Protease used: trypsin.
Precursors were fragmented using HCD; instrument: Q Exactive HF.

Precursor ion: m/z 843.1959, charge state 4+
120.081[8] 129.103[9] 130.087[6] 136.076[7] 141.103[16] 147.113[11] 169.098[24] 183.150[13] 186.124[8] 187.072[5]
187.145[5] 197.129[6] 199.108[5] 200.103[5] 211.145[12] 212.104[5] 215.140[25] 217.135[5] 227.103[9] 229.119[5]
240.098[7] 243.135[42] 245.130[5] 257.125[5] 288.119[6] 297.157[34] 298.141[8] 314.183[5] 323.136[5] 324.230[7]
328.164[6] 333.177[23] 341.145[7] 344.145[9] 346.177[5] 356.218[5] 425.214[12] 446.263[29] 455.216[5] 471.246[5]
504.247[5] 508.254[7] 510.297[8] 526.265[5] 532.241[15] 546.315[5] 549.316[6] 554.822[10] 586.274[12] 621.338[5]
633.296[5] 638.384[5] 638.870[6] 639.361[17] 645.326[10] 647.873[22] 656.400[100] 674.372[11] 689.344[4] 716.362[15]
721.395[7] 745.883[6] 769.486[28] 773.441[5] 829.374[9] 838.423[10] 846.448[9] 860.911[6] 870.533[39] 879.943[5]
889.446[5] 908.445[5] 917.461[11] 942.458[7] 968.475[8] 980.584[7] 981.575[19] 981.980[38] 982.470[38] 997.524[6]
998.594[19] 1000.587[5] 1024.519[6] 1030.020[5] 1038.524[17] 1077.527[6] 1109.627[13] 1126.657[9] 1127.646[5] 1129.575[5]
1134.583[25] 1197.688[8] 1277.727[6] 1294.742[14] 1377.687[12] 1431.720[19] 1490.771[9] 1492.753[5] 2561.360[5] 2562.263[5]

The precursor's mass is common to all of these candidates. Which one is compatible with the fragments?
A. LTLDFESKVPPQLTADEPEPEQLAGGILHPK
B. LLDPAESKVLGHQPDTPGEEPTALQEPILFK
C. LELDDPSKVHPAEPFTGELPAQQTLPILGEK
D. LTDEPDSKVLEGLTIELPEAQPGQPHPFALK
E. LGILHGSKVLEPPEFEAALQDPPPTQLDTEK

Candidate C: LELDDPSKVHPAEPFTGELPAQQTLPILGEK. Matched b and y ion counts: 2 for A, 2 for B, 23 for C, 2 for D and 1 for E.

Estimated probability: 0.99
Assignments:
mz,ion
120.081,imm. F
129.103,y1-H2O+
130.087,y1-NH3+
141.103,internal PA-CO
147.113,y1+
169.098,internal PA
183.150,internal LP-CO
187.072,internal GE
199.108,internal EP-CO
200.103,internal AQ
211.145,internal LP
215.140,a2+
217.135,internal PF-CO
227.103,internal EP
229.119,internal LD
243.135,b2+
245.130,internal PF
257.125,internal QQ
288.119,internal TGE
297.157,internal PAQ
298.141,internal PAE
324.230,internal LPI
328.164,internal AQQ
333.177,y3+
344.145,internal LDD
346.177,internal PFT
356.218,b3+
425.214,internal PAQQ
446.263,y4+
471.246,b4+
510.297,internal PILGE
526.265,internal PAQQT
532.241,internal PFTGE
549.316,internal PSKVH
554.822,y10-H2O++
586.274,b5+
638.384,y6-H2O+
638.870,y12-H2O++
645.326,internal PFTGEL
647.873,y12++
656.400,y6+
716.362,b13++
769.486,y7+
838.423,b15++
870.533,y8+
879.943,b16-H2O++
908.445,b17-H2O++
917.461,b17++
980.584,y9-H2O+
981.980,b18++
997.524,b9+
998.594,y9+
1038.524,b19++
1109.627,y10-NH3+
1126.657,y10+
1134.583,b10+
1197.688,y11+
1294.742,y12+
1431.720,b13+